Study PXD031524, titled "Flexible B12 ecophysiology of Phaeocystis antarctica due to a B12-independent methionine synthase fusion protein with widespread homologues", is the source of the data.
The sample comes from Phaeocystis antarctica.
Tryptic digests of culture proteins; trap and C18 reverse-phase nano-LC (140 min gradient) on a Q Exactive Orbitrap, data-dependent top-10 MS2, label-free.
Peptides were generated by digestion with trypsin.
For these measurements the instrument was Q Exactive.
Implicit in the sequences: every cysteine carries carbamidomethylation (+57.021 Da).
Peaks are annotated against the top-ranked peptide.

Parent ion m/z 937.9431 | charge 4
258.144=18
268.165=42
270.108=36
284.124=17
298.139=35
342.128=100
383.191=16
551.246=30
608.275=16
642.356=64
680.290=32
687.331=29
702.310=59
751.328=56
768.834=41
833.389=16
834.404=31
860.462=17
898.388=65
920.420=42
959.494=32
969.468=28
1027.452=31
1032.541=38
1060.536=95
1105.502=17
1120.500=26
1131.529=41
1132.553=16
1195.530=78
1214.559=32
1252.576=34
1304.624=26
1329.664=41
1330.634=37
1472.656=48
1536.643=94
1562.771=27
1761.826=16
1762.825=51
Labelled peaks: [(258.144, "y2-H2O"), (268.165, "internal PLG"), (270.108, "internal PGD"), (284.124, "b3-H2O"), (298.139, "internal APE"), (342.128, "internal PED"), (383.191, "internal PGDL"), (551.246, "y4"), (642.356, "b6"), (680.290, "y5"), (687.331, "y6-CH4SO"), (751.328, "y6"), (768.834, "y13++"), (898.388, "y7"), (959.494, "b9"), (1027.452, "y8"), (1032.541, "a10"), (1060.536, "b10"), (1131.529, "y10-CH4SO"), (1195.530, "y10"), (1329.664, "b13"), (1472.656, "y13-CH4SO"), (1536.643, "y13"), (1761.826, "b17")]
Proposed peptides:
1) AETALRPGYTPGDLGFDPLGLAPEDPAEFAEM(ox)QEK | very likely, 90%
Mods: oxidation on M32 | Theoretical neutral mass: 3747.7614 Da | Source protein: Chlorophyll a-b binding protein, chloroplastic (PANT1444_LOCUS19710, A0A7S0NEM4) | Protein positions: 64-98